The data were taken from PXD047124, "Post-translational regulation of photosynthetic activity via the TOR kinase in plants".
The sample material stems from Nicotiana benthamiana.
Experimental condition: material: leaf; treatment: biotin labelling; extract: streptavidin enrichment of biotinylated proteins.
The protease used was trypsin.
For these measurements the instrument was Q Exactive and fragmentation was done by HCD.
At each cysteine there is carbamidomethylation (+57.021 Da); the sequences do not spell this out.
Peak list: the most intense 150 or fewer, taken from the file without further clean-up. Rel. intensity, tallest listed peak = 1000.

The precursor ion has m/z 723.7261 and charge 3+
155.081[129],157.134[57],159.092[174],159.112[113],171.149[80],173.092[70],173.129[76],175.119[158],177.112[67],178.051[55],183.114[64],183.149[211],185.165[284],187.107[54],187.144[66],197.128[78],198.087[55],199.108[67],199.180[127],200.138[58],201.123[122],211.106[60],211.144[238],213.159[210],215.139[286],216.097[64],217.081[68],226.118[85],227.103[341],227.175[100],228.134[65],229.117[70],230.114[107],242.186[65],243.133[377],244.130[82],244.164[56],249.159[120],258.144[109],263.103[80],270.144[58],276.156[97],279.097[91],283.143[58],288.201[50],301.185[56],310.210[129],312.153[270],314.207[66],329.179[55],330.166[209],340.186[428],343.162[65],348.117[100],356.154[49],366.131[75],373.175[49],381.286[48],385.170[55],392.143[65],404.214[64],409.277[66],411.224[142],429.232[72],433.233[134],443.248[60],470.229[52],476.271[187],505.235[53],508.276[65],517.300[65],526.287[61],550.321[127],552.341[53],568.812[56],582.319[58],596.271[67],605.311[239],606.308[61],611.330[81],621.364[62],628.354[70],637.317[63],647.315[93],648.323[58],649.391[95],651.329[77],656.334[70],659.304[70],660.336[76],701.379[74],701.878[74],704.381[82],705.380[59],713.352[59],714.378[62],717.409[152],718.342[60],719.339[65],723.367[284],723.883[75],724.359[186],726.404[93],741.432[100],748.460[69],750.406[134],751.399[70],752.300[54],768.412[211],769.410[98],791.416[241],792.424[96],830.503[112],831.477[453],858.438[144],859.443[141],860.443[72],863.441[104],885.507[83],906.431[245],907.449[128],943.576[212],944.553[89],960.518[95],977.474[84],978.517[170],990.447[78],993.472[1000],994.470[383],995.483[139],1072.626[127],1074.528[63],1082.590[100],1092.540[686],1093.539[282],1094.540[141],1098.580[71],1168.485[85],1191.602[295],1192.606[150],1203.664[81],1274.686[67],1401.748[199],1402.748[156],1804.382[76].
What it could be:
1. IESVPELPLVVSDSVESIEK [confident, 99%]
PTMs: none
Formula: C96H161N21O35
Theoretical neutral mass: 2168.1464 Da
Precursor mass error: +4.6 ppm
Intensity explained: 43%
Bonds covered: 14 of 19
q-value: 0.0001
Precursor neutral mass: 2168.156 Da
Matched peaks: a2 (215.139) | b2 (243.133) | y2-18 (258.144) | y2 (276.156) | internal PLV (310.210) | b3-18 (312.153) | b3 (330.166) | internal PEL (340.186) | internal PLVV (409.277) | b4-18 (411.224) | b4 (429.232) | y4 (476.271) | b5-18 (508.276) | b5 (526.287) | internal PELPL (550.321) | y5 (605.311) | b6-18 (637.317) | internal PELPLV (649.391) | y13(2+) (701.379) | y13(2+) M+1 (701.878) | y6 (704.381) | y6 M+1 (705.380) | b7-18 (750.406) | b7 (768.412) | b7 M+1 (769.410) | y7 (791.416) | y7 M+1 (792.424) | y8 (906.431) | y9 (993.472) | y9 M+1 (994.470) | y10-18 (1074.528) | y10 (1092.540) | y10 M+1 (1093.539) | y10 M+2 (1094.540) | y11 (1191.602) | y11 M+1 (1192.606) | y13 (1401.748) | y13 M+1 (1402.748)
Looks chimeric with: ATAMELISILEQK (2+), giving b2 (173.092) | b3 (244.130) | y3 (404.214) | y4 (517.300) | y6 (717.409) | y8 (943.576) | y9 (1072.626) | y10 (1203.664)